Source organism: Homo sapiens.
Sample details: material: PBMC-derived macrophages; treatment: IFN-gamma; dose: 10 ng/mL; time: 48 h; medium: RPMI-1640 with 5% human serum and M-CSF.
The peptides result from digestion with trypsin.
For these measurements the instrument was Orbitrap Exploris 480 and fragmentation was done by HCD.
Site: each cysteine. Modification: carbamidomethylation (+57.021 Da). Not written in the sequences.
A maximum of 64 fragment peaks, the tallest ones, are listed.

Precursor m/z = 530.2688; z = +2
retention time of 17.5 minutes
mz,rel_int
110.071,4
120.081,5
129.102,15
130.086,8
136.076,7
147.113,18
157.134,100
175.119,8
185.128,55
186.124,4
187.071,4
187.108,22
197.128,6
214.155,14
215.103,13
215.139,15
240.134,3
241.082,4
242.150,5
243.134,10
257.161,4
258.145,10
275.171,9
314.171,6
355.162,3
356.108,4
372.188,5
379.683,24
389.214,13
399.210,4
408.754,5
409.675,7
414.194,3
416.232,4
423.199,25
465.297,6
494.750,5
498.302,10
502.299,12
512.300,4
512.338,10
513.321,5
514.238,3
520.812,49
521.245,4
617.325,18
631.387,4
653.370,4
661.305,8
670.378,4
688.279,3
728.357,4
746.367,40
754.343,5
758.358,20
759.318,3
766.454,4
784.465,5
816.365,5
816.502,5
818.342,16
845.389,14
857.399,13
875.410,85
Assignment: ALEEDLNQK (high)
Precursor mass error: -1.3 ppm
Cleavages seen: 8 of 8
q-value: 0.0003
Protein: Serine/threonine-protein kinase 10 (STK10, O94804)
Location: 923-931
Precursor neutral mass: 1058.523 Da
Assignments:
129.10,y1-18
130.09,y1-17
147.11,y1
157.13,a2
185.13,b2
215.14,int. LE-28
243.13,int. LE
257.16,y2-18
258.15,y2-17
275.17,y2
314.17,b3
372.19,y3-17
389.21,y3
494.75,y8(2+)
502.30,y4
617.33,y5
728.36,y6-18
746.37,y6
857.40,y7-18
875.41,y7
Likely interfering peptide: DVSPFDHSR [z=2] - y1 175.12, b2 215.10, y3 399.21, y4 514.24, y5 661.31, y6 758.36, y7 845.39